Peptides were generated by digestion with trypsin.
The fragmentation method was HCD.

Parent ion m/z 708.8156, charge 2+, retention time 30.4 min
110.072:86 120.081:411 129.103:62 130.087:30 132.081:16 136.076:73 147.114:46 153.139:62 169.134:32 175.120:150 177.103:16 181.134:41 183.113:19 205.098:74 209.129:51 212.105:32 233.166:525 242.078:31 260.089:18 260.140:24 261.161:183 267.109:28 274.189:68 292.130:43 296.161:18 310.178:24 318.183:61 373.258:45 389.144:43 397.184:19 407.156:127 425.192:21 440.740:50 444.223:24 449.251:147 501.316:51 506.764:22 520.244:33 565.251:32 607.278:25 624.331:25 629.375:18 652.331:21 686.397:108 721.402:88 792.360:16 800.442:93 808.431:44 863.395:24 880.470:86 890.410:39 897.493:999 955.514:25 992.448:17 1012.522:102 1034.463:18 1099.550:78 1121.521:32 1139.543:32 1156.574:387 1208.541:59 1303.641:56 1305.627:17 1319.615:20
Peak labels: 147.114 y_1 +K, 310.178 y_2 +Y, 792.360 y_6, 863.395 y_7 +A, 992.448 y_8 +E, 565.251 y_9^2 +H, 425.192 b_3 +TWH, 129.103 y_1-H2O, 130.087 y_1-NH3, 260.140 a_2, 110.072 H immonium, 120.081 F immonium, 136.076 Y immonium
First choice: TWHEAYGDFYK [0.70]; or other [0.30]
Measured neutral mass: 1415.617 Da